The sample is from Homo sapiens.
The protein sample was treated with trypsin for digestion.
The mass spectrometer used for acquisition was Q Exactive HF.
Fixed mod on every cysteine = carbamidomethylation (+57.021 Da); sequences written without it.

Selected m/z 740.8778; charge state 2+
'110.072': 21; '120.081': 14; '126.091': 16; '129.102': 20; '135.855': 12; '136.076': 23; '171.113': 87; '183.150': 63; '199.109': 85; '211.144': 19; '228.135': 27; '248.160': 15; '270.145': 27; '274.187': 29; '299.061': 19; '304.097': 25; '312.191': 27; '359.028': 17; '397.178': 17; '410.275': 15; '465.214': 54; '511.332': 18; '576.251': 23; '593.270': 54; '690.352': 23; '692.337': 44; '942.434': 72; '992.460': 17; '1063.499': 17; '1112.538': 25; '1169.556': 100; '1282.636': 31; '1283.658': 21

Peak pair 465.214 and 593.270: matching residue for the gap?
Here the gap is 128.056, a match for glutamine (Q) with its residue mass of 128.059.

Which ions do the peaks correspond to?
{"248.160": "y2", "465.214": "y4", "593.270": "y5", "692.337": "y6", "942.434": "y8", "1112.538": "y10", "1169.556": "y11", "1282.636": "y12", "690.352": "y13^2", "199.109": "b2", "312.191": "b3", "129.102": "y1-18", "171.113": "a2", "183.150": "int PI-28", "211.144": "int PI", "228.135": "int VQ", "136.076": "imm Y"}

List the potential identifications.
TPIGGLSYVQGCTK (confidence 99%)